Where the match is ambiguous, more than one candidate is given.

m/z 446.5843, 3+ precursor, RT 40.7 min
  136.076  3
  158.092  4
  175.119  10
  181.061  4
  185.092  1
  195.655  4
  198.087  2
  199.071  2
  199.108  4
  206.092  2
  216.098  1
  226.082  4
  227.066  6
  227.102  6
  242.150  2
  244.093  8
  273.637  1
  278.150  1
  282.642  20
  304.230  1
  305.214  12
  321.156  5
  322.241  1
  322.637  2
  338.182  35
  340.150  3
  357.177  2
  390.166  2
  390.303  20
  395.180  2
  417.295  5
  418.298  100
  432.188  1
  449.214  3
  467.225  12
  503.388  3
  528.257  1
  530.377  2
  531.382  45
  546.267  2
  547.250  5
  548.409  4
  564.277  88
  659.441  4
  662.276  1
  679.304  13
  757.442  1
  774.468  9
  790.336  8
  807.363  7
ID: [TMTpro]-IIQDPEYR (very strong)
PTMs: a TMTpro tag on the N-terminus
Precursor error: -0.1 ppm
Share of listed intensity explained: 91%
Cleavages seen: 7 of 7
Species: Mus musculus
Precursor neutral mass: 1336.731 Da
Residues whose order the peaks leave open: none
Fragment ions:
  136.076  3 Y immonium
  158.092  4 y1-NH3
  175.119  10 y1
  181.061  4 n/a
  185.092  1 n/a
  195.655  4 n/a
  198.087  2 n/a
  199.071  2 n/a
  199.108  4 internal-PE-CO
  206.092  2 n/a
  216.098  1 internal-QD-CO
  226.082  4 n/a
  227.066  6 n/a
  227.102  6 internal-PE
  242.150  2 internal-IQ
  244.093  8 internal-QD
  273.637  1 y4-H2O++
  278.150  1 n/a
  282.642  20 y4++
  304.230  1 n/a
  305.214  12 whole tag
  321.156  5 y2-NH3
  322.241  1 n/a
  322.637  2 n/a
  338.182  35 y2
  340.150  3 n/a
  357.177  2 internal-IQD
  390.166  2 internal-PEY
  390.303  20 a1
  395.180  2 y6-H2O++
  417.295  5 n/a
  418.298  100 b1
  432.188  1 n/a
  449.214  3 y3-H2O
  467.225  12 y3
  503.388  3 a2
  528.257  1 n/a
  530.377  2 n/a
  531.382  45 b2
  546.267  2 y4-H2O
  547.250  5 y4-NH3
  548.409  4 n/a
  564.277  88 y4
  659.441  4 b3
  662.276  1 y5-NH3
  679.304  13 y5
  757.442  1 b4-NH3
  774.468  9 b4
  790.336  8 y6-NH3
  807.363  7 y6

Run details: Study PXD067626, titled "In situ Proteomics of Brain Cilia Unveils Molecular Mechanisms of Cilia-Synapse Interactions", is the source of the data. The sample derives from Mus musculus. Conditions of this sample: extract: streptavidin-enriched biotinylated proteins; fraction: fraction 3. Digestion of the proteins employed trypsin. Fragmentation technique: HCD.